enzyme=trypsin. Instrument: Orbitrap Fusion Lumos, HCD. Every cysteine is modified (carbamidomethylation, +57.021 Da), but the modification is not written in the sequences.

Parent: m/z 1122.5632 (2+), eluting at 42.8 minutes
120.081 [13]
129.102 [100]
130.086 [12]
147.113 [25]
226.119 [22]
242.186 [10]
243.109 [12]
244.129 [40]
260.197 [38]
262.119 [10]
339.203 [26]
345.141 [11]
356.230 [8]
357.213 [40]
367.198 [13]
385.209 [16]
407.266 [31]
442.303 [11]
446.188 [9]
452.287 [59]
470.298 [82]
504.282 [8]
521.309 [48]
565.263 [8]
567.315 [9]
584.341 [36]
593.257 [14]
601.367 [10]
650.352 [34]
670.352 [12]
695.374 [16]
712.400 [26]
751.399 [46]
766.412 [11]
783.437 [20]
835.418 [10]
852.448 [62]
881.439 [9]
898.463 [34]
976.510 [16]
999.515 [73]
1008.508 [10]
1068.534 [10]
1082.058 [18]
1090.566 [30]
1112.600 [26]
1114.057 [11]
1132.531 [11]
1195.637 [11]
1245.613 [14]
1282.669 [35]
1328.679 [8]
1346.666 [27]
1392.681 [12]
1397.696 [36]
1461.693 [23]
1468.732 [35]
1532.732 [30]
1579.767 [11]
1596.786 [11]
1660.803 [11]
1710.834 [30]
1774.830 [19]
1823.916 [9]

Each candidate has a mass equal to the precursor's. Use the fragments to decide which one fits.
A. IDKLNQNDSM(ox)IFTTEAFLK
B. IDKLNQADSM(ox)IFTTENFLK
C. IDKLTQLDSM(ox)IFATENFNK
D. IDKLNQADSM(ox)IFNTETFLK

IDKLNQADSM(ox)IFTTENFLK, listed as B. Matched b and y ions stand at 11 for A, 24 for B, 5 for C and 21 for D.

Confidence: 99%
Peak assignments: [(129.102, "y1-18"), (470.298, "b4"), (999.515, "y8"), (852.448, "y7"), (452.287, "b4-18"), (521.309, "y4"), (751.399, "y6"), (357.213, "b3"), (244.129, "DK internal"), (260.197, "y2"), (584.341, "b5"), (1397.696, "y12-64"), (1282.669, "y11-64"), (1468.732, "y13-64"), (898.463, "b8"), (650.352, "y5"), (407.266, "y3"), (1532.732, "y13"), (1710.834, "y15-64"), (1090.566, "precursor-64^2"), (1346.666, "y11"), (1112.600, "y9"), (712.400, "b6"), (339.203, "b3-18"), (147.113, "y1"), (1461.693, "y12"), (783.437, "b7"), (1774.830, "y15"), (976.510, "y17-64^2"), (695.374, "b6-17"), (1245.613, "b11"), (120.081, "imm. F"), (130.086, "y1-17"), (1392.681, "b12"), (243.109, "NQ internal"), (1596.786, "y14-64"), (1132.531, "b10"), (1114.057, "precursor-17^2"), (442.303, "a4"), (766.412, "b7-17"), (1195.637, "y10-64"), (1660.803, "y14"), (345.141, "TEN internal"), (1068.534, "b10-64"), (1008.508, "y17^2"), (262.119, "NF internal"), (242.186, "y2-18"), (835.418, "y7-17"), (881.439, "b8-17"), (1823.916, "y16-64"), (567.315, "b5-17"), (446.188, "TTEN internal"), (504.282, "y4-17"), (1328.679, "b12-64"), (356.230, "KLN internal")]